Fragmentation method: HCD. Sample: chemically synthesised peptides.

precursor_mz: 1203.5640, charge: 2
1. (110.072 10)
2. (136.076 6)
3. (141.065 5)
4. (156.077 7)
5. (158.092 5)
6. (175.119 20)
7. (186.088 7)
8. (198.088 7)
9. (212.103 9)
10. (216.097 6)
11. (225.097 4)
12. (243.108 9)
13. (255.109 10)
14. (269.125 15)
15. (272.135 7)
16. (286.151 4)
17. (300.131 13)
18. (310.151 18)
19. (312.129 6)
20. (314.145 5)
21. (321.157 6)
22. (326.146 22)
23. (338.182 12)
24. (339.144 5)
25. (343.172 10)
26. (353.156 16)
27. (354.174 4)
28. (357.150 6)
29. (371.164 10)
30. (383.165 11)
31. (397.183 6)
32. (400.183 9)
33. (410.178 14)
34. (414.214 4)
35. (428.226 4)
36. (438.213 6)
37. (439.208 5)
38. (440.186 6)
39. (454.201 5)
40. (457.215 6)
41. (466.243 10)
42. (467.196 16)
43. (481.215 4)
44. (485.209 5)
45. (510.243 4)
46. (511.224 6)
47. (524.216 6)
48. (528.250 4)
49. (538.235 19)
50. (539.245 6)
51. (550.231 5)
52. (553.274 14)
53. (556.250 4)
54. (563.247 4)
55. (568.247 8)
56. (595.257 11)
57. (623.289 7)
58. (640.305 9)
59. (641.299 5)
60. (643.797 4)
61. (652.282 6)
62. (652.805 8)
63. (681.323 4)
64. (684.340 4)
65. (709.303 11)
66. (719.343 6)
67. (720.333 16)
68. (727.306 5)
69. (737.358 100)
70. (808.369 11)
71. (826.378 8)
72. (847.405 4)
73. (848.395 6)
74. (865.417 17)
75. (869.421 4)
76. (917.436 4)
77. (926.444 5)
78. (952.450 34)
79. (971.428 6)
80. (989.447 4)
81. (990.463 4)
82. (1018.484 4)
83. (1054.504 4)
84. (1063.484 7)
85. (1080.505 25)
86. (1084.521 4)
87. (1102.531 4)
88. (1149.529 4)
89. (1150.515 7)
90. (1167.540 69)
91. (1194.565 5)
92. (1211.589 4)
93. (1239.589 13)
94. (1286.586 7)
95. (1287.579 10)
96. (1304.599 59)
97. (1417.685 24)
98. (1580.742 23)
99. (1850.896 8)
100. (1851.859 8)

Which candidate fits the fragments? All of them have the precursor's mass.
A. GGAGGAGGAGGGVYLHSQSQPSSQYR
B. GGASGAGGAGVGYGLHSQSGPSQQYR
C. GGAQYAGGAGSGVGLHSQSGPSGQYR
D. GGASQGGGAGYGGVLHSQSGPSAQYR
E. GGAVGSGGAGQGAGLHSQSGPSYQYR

Candidate A, GGAGGAGGAGGGVYLHSQSQPSSQYR. b and y ions matched in the spectrum: 26 for A, 5 for B, 5 for C, 6 for D and 5 for E.

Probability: 99%
Peak annotations: 737.358 (y6), 1167.540 (y10), 1304.599 (y11), 952.450 (y8), 1080.505 (y9), 1417.685 (y12), 1580.742 (y13), 175.119 (y1), 538.235 (b9-H2O), 865.417 (y7), 720.333 (y6-NH3), 353.156 (b6-H2O), 467.196 (b8-H2O), 553.274 (y4), 410.178 (b7-H2O), 1239.589 (b16), 300.131 (b5), 338.182 (y2), 808.369 (b13-H2O), 595.257 (b10-H2O), 709.303 (b12-H2O), 343.172 (a6), 1287.579 (y11-NH3), 371.164 (b6), 110.072 (H immonium), 466.243 (y3), 243.108 (b4), 640.305 (y5), 400.183 (SQPS internal), 1850.896 (y17), 826.378 (b13), 186.088 (b3), 1063.484 (y9-NH3), 272.135 (a5), 1150.515 (y10-NH3), 198.088 (SQ-H2O internal), 1286.586 (y11-H2O), 440.186 (HSQS internal), 457.215 (a8), 216.097 (SQ internal), 652.282 (b11-H2O), 136.076 (Y immonium), 971.428 (b14-H2O), 848.395 (y7-NH3), 719.343 (y6-H2O), 321.157 (y2-NH3), 485.209 (b8), 1194.565 (precursor-H2O(2+)), 727.306 (b12), 158.092 (a3), 1018.484 (y20(2+)), 1084.521 (b15-H2O), 847.405 (y7-H2O), 1149.529 (y10-H2O), 1211.589 (a16), 528.250 (a9), 556.250 (b9), 563.247 (PSSQY internal), 989.447 (b14), 1102.531 (b15), 225.097 (b4-H2O), 414.214 (YLH internal), 917.436 (y17-NH3(2+))